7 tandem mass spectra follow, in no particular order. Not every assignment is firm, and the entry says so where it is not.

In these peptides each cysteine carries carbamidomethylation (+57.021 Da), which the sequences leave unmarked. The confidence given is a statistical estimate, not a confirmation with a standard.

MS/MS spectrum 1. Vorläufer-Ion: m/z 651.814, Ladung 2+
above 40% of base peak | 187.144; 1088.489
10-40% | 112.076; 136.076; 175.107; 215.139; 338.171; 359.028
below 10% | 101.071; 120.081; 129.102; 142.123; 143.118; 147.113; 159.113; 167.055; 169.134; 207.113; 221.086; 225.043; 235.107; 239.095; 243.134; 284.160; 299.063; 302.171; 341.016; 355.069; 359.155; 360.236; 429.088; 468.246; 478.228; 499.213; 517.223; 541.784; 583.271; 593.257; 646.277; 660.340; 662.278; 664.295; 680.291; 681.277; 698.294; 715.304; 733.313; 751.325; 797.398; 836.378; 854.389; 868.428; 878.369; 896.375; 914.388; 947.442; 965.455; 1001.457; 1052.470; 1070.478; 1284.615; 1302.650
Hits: none found

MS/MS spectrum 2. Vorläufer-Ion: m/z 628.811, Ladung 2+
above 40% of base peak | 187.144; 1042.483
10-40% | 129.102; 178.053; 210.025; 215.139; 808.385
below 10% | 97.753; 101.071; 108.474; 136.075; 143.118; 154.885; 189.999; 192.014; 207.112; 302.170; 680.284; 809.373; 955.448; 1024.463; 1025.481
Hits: not identified

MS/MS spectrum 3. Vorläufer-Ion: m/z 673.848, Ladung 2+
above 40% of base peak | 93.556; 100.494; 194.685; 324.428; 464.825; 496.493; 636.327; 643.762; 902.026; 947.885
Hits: none found

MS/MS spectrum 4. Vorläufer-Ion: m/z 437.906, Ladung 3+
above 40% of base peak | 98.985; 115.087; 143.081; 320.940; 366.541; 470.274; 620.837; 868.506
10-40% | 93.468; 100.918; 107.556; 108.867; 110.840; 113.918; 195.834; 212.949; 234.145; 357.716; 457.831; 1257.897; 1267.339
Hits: {"AAETAHKVQAASK": "90%"}
Peaks accounted for: {"234.145": "y2", "868.506": "y8", "470.274": "y9++", "620.837": "y12++", "143.081": "b2", "357.716": "y7-NH3++", "115.087": "a2"}

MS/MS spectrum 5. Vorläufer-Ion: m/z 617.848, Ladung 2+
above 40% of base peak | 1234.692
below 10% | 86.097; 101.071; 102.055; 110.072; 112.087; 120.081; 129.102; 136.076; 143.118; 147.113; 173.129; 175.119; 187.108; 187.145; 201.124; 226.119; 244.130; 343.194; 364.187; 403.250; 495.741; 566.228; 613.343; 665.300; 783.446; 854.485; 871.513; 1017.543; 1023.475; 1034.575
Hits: {"SIYAGIEIGRR": "90%"}
Peaks accounted for: {"175.119": "y1", "871.513": "y8", "1034.575": "y9", "201.124": "b2", "364.187": "b3", "613.343": "y5-NH3", "783.446": "y7-NH3", "854.485": "y8-NH3", "1017.543": "y9-NH3", "173.129": "a2", "1234.692": "prec", "86.097": "imm(L/I)", "102.055": "imm(E)", "112.087": "imm(R-NH3)", "136.076": "imm(Y)"}

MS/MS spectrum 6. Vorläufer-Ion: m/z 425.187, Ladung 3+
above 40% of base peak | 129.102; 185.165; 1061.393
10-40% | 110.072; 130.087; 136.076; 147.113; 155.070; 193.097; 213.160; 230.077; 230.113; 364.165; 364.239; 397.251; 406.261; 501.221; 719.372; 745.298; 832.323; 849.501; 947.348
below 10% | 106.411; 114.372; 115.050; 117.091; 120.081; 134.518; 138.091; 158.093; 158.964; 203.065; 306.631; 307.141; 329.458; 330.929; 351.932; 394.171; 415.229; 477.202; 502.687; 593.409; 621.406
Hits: {"LVGGDSDEHGCK": "99%"}
Peaks accounted for: {"147.113": "y1", "307.141": "y2", "364.165": "y3", "501.221": "y4", "745.298": "y6", "832.323": "y7", "947.348": "y8", "502.687": "y9++", "1061.393": "y10", "213.160": "b2", "129.102": "y1-H2O", "130.087": "y1-NH3", "306.631": "y5-H2O++", "185.165": "a2", "115.050": "int GG", "203.065": "int DS", "230.077": "int GGD", "110.072": "imm(H)"}

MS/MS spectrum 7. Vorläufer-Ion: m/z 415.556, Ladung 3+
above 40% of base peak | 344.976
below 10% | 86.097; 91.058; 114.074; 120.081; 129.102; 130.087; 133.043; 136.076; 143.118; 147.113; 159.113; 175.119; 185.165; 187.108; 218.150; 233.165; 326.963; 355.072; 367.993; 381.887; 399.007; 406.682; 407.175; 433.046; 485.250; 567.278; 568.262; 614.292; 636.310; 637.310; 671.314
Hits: {"KYTATIYADAK": "90%"}
Peaks accounted for: {"147.113": "y1", "218.150": "y2", "567.278": "y5", "129.102": "y1-H2O", "130.087": "y1-NH3", "86.097": "imm(L/I)", "136.076": "imm(Y)"}

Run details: Species of origin: Flavobacterium johnsoniae. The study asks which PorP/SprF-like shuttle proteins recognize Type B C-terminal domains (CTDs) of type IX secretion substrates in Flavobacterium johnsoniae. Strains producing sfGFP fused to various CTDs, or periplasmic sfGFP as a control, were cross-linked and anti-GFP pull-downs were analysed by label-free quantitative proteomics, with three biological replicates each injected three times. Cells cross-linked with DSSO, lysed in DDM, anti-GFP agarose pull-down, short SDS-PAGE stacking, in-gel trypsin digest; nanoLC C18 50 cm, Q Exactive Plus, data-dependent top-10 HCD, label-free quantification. Digested with trypsin. Tandem mass spectra were obtained on Q Exactive Plus. Fragment peaks have been charge-reduced to 1+ wherever their charge could be determined.